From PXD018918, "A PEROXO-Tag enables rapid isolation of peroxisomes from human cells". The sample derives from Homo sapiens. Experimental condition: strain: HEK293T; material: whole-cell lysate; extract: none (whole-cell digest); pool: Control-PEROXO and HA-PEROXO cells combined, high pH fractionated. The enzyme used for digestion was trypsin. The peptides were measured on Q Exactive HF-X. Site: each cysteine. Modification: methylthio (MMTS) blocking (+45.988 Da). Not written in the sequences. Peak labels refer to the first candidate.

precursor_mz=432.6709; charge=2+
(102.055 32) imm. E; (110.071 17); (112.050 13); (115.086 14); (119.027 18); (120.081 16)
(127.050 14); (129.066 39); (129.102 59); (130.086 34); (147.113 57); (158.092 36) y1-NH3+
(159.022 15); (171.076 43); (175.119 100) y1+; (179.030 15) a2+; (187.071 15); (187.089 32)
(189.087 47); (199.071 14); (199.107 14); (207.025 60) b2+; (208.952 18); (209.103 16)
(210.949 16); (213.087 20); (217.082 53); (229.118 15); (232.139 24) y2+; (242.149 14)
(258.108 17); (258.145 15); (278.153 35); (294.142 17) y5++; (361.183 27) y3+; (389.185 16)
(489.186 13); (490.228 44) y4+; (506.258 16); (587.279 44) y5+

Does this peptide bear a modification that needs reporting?
Nope.

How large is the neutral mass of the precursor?
That works out to 863.327 Da: (m/z − 1.00728) × 2.

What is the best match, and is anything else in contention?
CGAPEEGR (99%)

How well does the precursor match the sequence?
Since the calculated m/z is 432.6706, the error works out to +0.8 ppm.